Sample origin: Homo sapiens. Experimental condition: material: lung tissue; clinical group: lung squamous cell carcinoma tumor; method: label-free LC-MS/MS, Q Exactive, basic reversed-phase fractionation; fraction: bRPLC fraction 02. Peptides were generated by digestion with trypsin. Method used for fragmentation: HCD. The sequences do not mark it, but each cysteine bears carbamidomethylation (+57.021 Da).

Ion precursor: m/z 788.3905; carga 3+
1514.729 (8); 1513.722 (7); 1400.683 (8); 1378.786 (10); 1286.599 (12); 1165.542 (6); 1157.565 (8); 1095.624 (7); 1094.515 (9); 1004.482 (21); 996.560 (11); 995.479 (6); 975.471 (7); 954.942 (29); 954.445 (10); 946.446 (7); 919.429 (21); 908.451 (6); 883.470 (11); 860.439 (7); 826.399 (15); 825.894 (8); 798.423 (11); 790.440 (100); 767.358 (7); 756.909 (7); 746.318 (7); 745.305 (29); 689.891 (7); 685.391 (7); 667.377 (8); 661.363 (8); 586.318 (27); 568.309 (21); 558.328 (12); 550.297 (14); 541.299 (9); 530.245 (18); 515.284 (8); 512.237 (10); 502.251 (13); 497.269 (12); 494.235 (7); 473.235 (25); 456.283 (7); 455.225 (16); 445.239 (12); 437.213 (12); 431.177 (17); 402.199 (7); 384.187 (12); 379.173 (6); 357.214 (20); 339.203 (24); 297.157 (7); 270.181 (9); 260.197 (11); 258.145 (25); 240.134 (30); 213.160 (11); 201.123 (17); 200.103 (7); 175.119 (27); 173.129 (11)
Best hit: (+43.01)-ITVVAGEHNIEETEHTEQKR (very strong, 99%)
Elemental formula: C98H159N31O37
Protein's organism: Homo sapiens
Measured neutral mass: 2362.150 Da
Stretches of unproven order: I1-T2, A5-E7, N9-I10, E12-E14, T16-K19
Matched peaks:
175.119: y1
240.134: b2-H2O
258.145: b2
270.181: int. VVA
339.203: b3-H2O
357.214: b3
455.225: y7-H2O++
456.283: b4
494.235: int. EHNI
661.363: y5
798.423: y6
825.894: y13++
826.399: y13++ iso1
954.445: y16++
1157.565: y9
1286.599: y10
1513.722: y12
1514.729: y12 iso1